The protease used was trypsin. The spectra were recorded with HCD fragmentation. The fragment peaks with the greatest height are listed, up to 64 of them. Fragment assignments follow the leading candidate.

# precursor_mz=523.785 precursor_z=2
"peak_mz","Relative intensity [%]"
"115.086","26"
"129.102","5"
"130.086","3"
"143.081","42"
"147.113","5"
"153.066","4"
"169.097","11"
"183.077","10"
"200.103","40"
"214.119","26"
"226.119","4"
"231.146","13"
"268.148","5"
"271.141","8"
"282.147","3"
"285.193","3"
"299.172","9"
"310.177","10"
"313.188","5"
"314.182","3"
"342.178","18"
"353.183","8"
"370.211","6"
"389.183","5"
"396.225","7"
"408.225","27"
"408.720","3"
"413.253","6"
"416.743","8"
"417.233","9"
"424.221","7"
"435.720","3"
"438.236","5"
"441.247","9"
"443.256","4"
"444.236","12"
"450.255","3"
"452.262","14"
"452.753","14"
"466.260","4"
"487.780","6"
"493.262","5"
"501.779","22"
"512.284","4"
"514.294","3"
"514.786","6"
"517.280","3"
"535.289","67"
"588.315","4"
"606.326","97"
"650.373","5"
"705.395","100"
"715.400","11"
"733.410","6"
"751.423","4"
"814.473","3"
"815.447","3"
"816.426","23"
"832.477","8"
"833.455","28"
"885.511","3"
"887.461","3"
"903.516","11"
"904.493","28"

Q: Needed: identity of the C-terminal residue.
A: Lysine, K.

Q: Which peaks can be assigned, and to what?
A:
m/z 147.113: y1 +K
m/z 310.177: y2 +Y
m/z 438.236: y4 +GA
m/z 535.289: y5 +P
m/z 268.148: y5^2
m/z 606.326: y6 +A
m/z 705.395: y7 +V
m/z 833.455: y8 +Q
m/z 417.233: y8^2
m/z 904.493: y9 +A
m/z 452.753: y9^2
m/z 143.081: b2 +AA
m/z 214.119: b3 +A
m/z 342.178: b4 +Q
m/z 441.247: b5 +V
m/z 512.284: b6 +A
m/z 129.102: y1-H2O
m/z 130.086: y1-NH3
m/z 816.426: y8-NH3
m/z 408.720: y8-NH3^2
m/z 887.461: y9-NH3
m/z 444.236: y9-NH3^2
m/z 424.221: b5-NH3
m/z 115.086: a2
m/z 314.182: a4
m/z 413.253: a5
m/z 514.786: precursor-H2O^2
m/z 169.097: internal AP
m/z 200.103: internal AQ
m/z 226.119: internal APG
m/z 271.141: internal AAQ
m/z 299.172: internal AQV
m/z 370.211: internal AAQV
m/z 389.183: internal PGAY
m/z 396.225: internal QVAP

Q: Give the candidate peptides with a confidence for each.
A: AAAQVAPGAYK [0.99]